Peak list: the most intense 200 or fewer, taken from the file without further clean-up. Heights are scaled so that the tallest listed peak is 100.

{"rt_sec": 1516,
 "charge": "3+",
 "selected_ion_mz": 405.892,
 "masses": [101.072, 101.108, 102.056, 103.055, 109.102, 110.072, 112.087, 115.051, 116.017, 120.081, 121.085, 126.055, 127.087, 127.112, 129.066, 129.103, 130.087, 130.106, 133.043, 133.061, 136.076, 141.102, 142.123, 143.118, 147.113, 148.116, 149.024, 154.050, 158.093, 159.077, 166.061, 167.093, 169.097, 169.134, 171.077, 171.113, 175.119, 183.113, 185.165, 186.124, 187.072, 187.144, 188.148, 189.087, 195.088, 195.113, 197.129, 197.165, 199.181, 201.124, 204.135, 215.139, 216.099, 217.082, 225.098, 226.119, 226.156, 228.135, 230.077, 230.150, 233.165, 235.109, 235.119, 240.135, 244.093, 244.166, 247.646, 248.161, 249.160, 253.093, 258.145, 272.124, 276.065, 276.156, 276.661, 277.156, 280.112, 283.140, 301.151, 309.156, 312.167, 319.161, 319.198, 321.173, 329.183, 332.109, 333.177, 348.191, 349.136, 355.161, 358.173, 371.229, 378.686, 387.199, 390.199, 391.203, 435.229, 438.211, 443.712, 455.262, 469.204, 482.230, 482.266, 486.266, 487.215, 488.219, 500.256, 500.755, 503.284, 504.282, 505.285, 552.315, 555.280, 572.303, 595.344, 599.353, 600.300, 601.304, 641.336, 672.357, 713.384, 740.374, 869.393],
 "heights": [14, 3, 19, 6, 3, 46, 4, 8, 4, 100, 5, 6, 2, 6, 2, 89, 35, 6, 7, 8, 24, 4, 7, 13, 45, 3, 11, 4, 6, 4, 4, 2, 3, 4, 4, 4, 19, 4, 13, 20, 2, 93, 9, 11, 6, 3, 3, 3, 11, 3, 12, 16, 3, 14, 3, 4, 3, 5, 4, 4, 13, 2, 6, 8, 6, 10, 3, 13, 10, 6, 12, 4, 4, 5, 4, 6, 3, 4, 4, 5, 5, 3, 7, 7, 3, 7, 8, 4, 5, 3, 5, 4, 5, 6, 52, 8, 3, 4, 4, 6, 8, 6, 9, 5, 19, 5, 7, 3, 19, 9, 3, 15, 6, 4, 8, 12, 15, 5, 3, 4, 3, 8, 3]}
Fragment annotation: 147.113 = y1, 276.156 = y2, 333.177 = y3, 167.093 = y3^2, 390.199 = y4, 503.284 = y5, 115.051 = b1, 230.077 = b2, 358.173 = b3, 487.215 = b4, 600.300 = b5, 713.384 = b6, 129.103 = y1-H2O, 130.087 = y1-NH3, 258.145 = y2-H2O, 171.077 = b3-NH3^2, 469.204 = b4-H2O, 235.109 = b4-H2O^2, 348.191 = b6-H2O^2, 572.303 = a5, 228.135 = int IGG, 244.093 = int GGE, 371.229 = int KEL, 101.108 = immonium K, 102.056 = immonium E, 130.106 = y1-H2O 13C, 148.116 = y1 13C, 391.203 = y4 13C, 488.219 = b4 13C, 601.304 = b5 13C
First choice: [Carbamidomethyl]-GDKELLIGGEK 80%
Precursor neutral mass: 1214.654 Da

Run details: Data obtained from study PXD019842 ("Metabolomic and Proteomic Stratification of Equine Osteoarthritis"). The biological material was derived from Equus caballus. Sample details: material: synovial fluid; extract: native (no depletion). Digested with trypsin. Data acquired on Q Exactive.